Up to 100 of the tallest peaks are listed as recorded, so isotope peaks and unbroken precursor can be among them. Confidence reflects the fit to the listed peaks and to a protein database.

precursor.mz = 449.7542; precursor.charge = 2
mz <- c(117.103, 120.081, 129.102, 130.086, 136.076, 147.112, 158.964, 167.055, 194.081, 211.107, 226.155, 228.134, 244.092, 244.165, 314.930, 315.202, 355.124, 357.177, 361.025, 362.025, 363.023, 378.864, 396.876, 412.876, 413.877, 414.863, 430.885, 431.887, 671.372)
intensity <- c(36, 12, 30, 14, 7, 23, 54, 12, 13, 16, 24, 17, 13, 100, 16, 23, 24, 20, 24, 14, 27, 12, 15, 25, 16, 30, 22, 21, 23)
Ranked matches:
1) VQENLAPK	0.99
Modifications: none
Formula: C39H67N11O13
Monoisotopic mass: 897.4920 Da
Share of listed intensity explained: 42%
Backbone bonds with an ion: 5 of 7
Protein: Isovaleryl-CoA dehydrogenase, mitochondrial (Ivd, P12007)
Residues: 58-65
Specificity: one end was not made by the enzyme
Stretches of unproven order: V1-Q2, N4-L5
Identified fragments:
  129.102 y1-18
  130.086 y1-17
  147.112 y1
  211.107 b2-17
  226.155 y2-18
  228.134 b2
  244.165 y2
  315.202 y3
  357.177 b3
  671.372 y6

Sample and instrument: The sample derives from Rattus norvegicus. Conditions of this sample: method: nanoLC-MS/MS, data-dependent acquisition, label-free. Protein digestion was performed with trypsin.